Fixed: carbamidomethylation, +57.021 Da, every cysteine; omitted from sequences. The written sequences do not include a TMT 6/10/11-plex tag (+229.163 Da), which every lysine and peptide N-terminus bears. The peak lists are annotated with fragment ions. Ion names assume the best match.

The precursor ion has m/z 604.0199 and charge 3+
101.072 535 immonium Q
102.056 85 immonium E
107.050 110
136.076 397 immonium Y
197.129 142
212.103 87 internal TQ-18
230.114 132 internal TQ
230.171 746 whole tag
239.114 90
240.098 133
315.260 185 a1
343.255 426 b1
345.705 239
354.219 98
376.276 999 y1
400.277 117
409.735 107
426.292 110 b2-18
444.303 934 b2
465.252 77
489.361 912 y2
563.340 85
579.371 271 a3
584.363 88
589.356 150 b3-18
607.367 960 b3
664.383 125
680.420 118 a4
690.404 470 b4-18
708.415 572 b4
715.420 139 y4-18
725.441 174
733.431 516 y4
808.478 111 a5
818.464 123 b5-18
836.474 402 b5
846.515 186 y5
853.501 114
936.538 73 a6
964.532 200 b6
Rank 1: LTYTQQLEDLK
Probability correct: 0.99
Mods: only the fixed ones; Elemental formula: C76[13C]8H138N16[15N]2O25; Precursor error: +4.9 ppm; Share of listed intensity explained: 85%; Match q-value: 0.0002; Protein: Myosin-7 (Myh7, Q91Z83); Organism: Mus musculus; Residues whose order the peaks leave open: E8-D9

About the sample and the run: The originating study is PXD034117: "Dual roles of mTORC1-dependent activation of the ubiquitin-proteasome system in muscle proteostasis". The biological material was derived from Mus musculus. The enzyme used for digestion was trypsin. The data come from Q Exactive HF.